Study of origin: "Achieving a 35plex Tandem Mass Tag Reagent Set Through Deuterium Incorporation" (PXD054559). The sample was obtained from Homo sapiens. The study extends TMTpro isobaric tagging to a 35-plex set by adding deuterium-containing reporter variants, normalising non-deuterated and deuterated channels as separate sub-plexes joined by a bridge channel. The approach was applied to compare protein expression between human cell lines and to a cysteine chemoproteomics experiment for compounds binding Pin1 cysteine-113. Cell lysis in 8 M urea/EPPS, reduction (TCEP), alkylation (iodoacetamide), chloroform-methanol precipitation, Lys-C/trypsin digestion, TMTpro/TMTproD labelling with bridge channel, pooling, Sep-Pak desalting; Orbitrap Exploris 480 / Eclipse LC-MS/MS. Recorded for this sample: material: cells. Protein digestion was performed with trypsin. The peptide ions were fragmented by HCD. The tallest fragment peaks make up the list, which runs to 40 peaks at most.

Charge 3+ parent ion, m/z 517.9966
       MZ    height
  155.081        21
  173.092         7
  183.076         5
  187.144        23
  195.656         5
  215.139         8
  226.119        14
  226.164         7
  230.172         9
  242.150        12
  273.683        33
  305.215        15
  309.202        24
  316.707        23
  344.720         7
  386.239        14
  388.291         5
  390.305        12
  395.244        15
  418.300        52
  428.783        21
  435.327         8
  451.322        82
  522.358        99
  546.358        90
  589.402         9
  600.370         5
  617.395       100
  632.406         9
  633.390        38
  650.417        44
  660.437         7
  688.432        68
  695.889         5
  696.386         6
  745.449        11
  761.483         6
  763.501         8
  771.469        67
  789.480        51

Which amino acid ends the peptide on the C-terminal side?
It is lysine (K).

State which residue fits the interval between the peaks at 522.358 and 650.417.
gap=128.059; residue=glutamine (Q); residue mass=128.059

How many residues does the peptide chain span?
Residue count: 9.

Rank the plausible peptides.
[TMTpro]-IQAATLQAK[TMTpro] (0.99)

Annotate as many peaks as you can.
int AT-18 (155.081); int AT (173.092); int TL-28 (187.144); int TL (215.139); y1^2 (226.164); int LQ (242.150); whole tag (305.215); a1 (390.305); b1 (418.300); y1 (451.322); y2 (522.358); b2 (546.358); a3 (589.402); b3-17 (600.370); b3 (617.395); y3-18 (632.406); y3-17 (633.390); y3 (650.417); a4 (660.437); b4 (688.432); a5 (761.483); y4 (763.501); b5-18 (771.469); b5 (789.480)

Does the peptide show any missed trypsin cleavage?
Zero.

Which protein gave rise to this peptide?
Tetratricopeptide repeat protein 39A (TTC39A, Q5SRH9), residues 589 to 597.